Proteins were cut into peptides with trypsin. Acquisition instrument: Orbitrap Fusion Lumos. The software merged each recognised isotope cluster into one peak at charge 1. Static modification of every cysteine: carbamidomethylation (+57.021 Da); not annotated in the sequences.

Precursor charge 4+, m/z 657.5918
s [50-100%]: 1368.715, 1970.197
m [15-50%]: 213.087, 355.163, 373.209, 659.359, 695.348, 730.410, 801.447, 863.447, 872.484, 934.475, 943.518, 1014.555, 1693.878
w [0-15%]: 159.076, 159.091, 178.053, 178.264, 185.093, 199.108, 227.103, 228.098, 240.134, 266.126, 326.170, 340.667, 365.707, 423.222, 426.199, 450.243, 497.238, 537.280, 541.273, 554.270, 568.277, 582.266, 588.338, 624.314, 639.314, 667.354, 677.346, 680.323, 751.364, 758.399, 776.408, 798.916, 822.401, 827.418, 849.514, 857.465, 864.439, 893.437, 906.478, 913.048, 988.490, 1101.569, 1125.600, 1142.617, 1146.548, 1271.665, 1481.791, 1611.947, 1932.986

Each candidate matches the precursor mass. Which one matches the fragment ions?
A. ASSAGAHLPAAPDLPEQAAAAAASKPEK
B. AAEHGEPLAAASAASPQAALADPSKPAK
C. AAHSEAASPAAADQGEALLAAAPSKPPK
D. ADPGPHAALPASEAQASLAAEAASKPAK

ASSAGAHLPAAPDLPEQAAAAAASKPEK, labeled A. Matched b and y ions by option: 21 for A, 2 for B, 0 for C and 3 for D.

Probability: 99%
Ions assigned:
373.209: y3
588.338: y5
730.410: y7
365.707: y7++
801.447: y8
872.484: y9
943.518: y10
1014.555: y11
1142.617: y12
1271.665: y13
1368.715: y14
1481.791: y15
798.916: y16++
1693.878: y17
1932.986: y20
159.076: b2
582.266: b7
695.348: b8
863.447: b10
934.475: b11
1146.548: b13
1125.600: y12-NH3
228.098: b3-H2O
423.222: b10-H2O++
554.270: a7
667.354: a8
906.478: a11
185.093: internal-PD-CO
199.108: internal-PE-CO
213.087: internal-PD
227.103: internal-PE
240.134: internal-PAA
266.126: internal-GAH
326.170: internal-PDL
355.163: internal-PEQ
426.199: internal-PEQA
497.238: internal-PEQAA
568.277: internal-PEQAAA
680.323: internal-PDLPEQ